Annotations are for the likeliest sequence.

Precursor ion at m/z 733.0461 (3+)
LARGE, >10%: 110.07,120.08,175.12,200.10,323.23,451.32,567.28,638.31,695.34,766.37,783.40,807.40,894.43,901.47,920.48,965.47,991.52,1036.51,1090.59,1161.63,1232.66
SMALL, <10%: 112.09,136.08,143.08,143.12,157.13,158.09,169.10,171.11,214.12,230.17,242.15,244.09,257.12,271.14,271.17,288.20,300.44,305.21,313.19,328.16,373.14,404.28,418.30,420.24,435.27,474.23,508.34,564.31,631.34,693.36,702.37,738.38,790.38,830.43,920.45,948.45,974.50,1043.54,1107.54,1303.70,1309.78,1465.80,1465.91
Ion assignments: y1 +R 175.12, y2 +L 288.20, y3 +F 435.27, y4 +E 564.31, y5 +E 693.36, y6 +N 807.40, y7 +L 920.48, y8 +A 991.52, y9 +V 1090.59, y10 +A 1161.63, y11 +A 1232.66, y12 +A 1303.70, b1 +[TMTpro]-D 420.24, b2 +M[Oxidation] 567.28, b3 +A 638.31, b4 +G 695.34, b5 +A 766.37, b6 +Q 894.43, b7 +A 965.47, b8 +A 1036.51, b9 +A 1107.54, y1-NH3 158.09, y2-NH3 271.17, y6-NH3 790.38, y8-NH3 974.50, b4-CH4SO 631.34, b5-CH4SO 702.37, b6-CH4SO 830.43, b7-CH4SO 901.47, b7-NH3 948.45, b9-CH4SO 1043.54, a5 738.38, int AA 143.08, int AV-CO 143.12, int AV 171.11, int AQ 200.10, int AAA 214.12, int AAV 242.15, int NE 244.09, int GAQ 257.12, int AQA 271.14, int AAAV 313.19, int AGAQ 328.16, int NEE 373.14, immonium R-NH3 112.09, immonium F 120.08, whole tag 305.21
Proposed peptides:
- [TMTpro]-DM[Oxidation]AGAQAAAVALNEEFLR | secure, 99%
Modifications: a TMTpro tag on the N-terminus and oxidation on M2; Molecular formula: C88[13C]7H154N24[15N]2O31S; Precursor mass error: -0.2 ppm; Intensity explained: 88%; Bond coverage: 17 of 17; From protein: Desmoglein-2 (DSG2, Q14126); Taxon: Homo sapiens; Measured neutral mass: 2196.116 Da

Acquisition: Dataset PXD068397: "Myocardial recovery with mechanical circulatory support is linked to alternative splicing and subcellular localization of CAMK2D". Taxonomy: Homo sapiens. Protease: trypsin. The measurements were made on Q Exactive HF-X. Processing: isotope clusters collapsed and converted to charge 1; other peaks left as measured.